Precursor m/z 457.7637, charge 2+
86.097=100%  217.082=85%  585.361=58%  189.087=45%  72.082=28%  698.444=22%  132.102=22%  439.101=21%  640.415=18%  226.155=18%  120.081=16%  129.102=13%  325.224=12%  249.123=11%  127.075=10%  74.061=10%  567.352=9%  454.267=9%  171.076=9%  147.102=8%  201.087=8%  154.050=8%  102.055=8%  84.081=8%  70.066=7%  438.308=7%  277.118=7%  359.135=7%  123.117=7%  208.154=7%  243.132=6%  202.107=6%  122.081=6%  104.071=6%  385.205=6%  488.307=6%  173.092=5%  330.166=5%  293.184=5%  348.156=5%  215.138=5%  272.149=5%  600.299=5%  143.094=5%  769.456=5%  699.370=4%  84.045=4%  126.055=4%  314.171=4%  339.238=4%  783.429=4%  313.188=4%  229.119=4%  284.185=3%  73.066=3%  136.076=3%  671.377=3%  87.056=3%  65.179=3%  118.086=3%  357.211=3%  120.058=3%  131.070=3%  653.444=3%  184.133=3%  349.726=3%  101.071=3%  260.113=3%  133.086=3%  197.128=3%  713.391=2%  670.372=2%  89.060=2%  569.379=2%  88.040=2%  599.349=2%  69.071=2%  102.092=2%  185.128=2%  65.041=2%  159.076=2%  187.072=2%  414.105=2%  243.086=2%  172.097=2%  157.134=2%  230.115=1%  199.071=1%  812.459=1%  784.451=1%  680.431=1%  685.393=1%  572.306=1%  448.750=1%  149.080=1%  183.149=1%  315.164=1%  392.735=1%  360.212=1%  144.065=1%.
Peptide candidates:
  SELPKVEL (prob. 85%)
  SEIPEKVI (prob. 10%)
More than one peptide fits the precursor and some of the fragments.
PTMs: none
Monoisotopic mass: 913.5120 Da
Error: +0.9 ppm
Explained intensity: 60%
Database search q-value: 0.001
Source protein: N6-Methyl-AMP deaminase (MAPDA, Q6DHV7)
Location: 16-23
Neutral mass: 913.513 Da
Residues the ladder does not order: S1-E2, V6-E7
Peak identities (first sequence): 70.066 imm. P; 72.082 imm. V; 84.045 imm. E-H2O; 84.081 imm. K-NH3; 86.097 imm. L/I; 102.055 imm. E; 132.102 y1; 189.087 a2; 199.071 b2-H2O; 217.082 b2; 226.155 int PK; 229.119 int VE; 243.132 y2-H2O; 293.184 y5 2+; 325.224 int PKV; 330.166 b3; 339.238 int LPK; 349.726 y6 2+; 357.211 int KVE; 360.212 y3; 438.308 int LPKV; 454.267 int PKVE; 488.307 y4; 567.352 y5-H2O; 585.361 y5; 680.431 y6-H2O; 698.444 y6; 783.429 b7

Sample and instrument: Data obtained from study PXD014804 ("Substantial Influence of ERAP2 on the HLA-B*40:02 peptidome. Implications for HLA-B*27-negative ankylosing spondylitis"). The sample is from Homo sapiens. Conditions of this sample: strain: HMy2.C1R transfected with HLA-B*40:02; material: B lymphoblastoid cells; extract: HLA class I-bound peptides (W6/32 immunoaffinity, acid elution). Note that the peptides were measured with no protease digestion. Instrument: Q Exactive (fragmentation by HCD).